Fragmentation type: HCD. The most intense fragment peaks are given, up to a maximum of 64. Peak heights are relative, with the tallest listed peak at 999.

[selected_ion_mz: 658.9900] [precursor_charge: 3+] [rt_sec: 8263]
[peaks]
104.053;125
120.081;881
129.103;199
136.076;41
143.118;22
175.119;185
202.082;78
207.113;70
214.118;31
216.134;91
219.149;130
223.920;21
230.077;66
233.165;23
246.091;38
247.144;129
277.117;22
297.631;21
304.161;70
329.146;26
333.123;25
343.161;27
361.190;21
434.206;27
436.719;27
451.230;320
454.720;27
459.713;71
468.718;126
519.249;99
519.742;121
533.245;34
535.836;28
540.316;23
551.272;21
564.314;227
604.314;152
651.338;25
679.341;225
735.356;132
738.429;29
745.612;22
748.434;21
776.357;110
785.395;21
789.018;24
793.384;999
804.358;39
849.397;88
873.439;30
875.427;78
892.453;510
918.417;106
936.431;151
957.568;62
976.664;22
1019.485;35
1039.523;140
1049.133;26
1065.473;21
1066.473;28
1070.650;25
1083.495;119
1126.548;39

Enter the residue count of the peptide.
Residue count: 17.

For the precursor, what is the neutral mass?
Multiplying (m/z − 1.00728) by 3 gives a neutral mass of 1973.948 Da.

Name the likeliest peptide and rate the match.
SKAM(+15.99)GIMNSFVNDIFER
ID confidence: very likely

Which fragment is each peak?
{"104.053": "Imm-M", "120.081": "Imm-F", "175.119": "y1", "202.082": "internal-NS", "214.118": "internal-VN", "216.134": "b2", "219.149": "internal-FV-28", "230.077": "internal-ND", "246.091": "internal-MN", "247.144": "internal-FV", "277.117": "internal-FE", "304.161": "y2", "329.146": "internal-VND", "333.123": "internal-MNS", "343.161": "internal-NDI", "361.190": "internal-FVN", "434.206": "b4", "451.230": "y3", "459.713": "b9-18^2", "468.718": "b9^2", "533.245": "b10-18^2", "540.316": "b6-64", "564.314": "y4", "604.314": "b6", "679.341": "y5", "735.356": "b7", "776.357": "y6-17", "785.395": "b8-64", "793.384": "y6", "849.397": "b8", "875.427": "y7-17", "892.453": "y7", "918.417": "b9-18", "936.431": "b9", "1039.523": "y8", "1066.473": "b10-17", "1083.495": "b10", "1126.548": "y9"}

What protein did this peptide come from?
Histone H2B type 3-B (H2BC26, Q8N257), residues 57 to 73 (not unique: other genes encoding it, 13).